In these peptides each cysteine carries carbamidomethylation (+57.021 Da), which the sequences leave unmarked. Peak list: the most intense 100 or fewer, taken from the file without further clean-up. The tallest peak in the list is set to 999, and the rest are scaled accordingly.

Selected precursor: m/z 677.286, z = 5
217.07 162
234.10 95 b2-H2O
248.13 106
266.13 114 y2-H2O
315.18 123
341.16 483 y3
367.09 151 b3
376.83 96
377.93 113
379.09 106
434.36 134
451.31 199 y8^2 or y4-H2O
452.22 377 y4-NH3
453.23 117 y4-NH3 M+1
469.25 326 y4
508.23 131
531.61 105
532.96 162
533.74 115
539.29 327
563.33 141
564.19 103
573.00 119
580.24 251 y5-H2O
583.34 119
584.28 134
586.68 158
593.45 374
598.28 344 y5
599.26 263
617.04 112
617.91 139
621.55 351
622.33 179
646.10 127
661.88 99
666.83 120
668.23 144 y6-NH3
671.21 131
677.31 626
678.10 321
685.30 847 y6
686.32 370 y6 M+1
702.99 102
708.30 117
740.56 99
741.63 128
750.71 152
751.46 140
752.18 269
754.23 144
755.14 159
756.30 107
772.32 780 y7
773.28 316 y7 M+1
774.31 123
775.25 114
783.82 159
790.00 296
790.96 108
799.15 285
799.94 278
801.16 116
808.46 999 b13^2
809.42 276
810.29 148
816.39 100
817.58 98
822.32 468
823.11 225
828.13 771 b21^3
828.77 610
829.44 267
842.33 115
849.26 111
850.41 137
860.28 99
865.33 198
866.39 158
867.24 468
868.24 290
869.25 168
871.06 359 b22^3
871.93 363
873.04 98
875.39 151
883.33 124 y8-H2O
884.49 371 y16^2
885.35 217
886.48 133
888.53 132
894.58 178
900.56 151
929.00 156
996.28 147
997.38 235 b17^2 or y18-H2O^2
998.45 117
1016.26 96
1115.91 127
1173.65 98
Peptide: K[Label:13C(6)15N(2)]DDSEEEK[Label:13C(6)15N(2)]EK[Label:13C(6)15N(2)]EEDPGSHEEDDESSEQGEK[Label:13C(6)15N(2)] [0.99]
Explained intensity: 35%
From protein: Sarcoplasmic reticulum histidine-rich calcium-binding protein (HRC, P23327)
Protein's organism: Homo sapiens
Observed mass: 3381.394 Da
Stretches of unproven order: K1-D3, S4-D13, P14-D21, G27-K29

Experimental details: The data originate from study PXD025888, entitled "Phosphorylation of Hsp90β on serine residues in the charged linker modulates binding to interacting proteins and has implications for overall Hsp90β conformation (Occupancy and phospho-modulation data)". The material is from Homo sapiens. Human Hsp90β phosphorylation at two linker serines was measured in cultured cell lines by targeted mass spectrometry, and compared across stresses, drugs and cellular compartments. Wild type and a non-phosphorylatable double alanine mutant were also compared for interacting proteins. Instrument used: Orbitrap Fusion. Fragment tolerance: 0.5 m/z.